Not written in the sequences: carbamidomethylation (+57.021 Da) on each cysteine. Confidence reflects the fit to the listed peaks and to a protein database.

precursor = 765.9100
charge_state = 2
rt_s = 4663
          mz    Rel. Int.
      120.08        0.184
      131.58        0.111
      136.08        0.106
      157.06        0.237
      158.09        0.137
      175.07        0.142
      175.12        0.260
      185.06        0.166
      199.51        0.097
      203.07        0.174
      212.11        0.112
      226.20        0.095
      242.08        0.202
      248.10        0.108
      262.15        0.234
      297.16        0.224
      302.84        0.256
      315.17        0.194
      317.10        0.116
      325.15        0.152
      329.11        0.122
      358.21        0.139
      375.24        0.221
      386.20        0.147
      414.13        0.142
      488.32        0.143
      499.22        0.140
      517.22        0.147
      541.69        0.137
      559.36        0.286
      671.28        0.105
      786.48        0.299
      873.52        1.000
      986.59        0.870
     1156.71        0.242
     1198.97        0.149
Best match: N(deam)SGN(deam)GLLSNLALLSR (98%)
Mods: deamidation on N1 and deamidation on N4; Calculated monoisotopic mass: 1529.8049 Da; Precursor error: +0.3 ppm; Protein: Calponin-homology (CH) domain-containing protein (PROFUN_01425, A0A2P6NT70); Organism: Planoprotostelium fungivorum; Observed mass: 1529.805 Da; Order not fixed by the main ion series: N1-S2, G3-N4, G5-L6, N9-L10
Peak labels:
y(1)-17: 158.09
a(2): 175.07
y(1): 175.12
b(2)-18: 185.06
b(2): 203.07
b(3)-18: 242.08
y(2): 262.15
internal-LSN-18: 297.16
internal-LSN: 315.17
y(3)-17: 358.21
y(3): 375.24
internal-SNLA: 386.20
b(5)-18: 414.13
y(4): 488.32
y(5): 559.36
y(7): 786.48
y(8): 873.52
y(9): 986.59
y(11): 1156.71

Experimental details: For digestion, trypsin was used. Spectrometer: Q Exactive HF.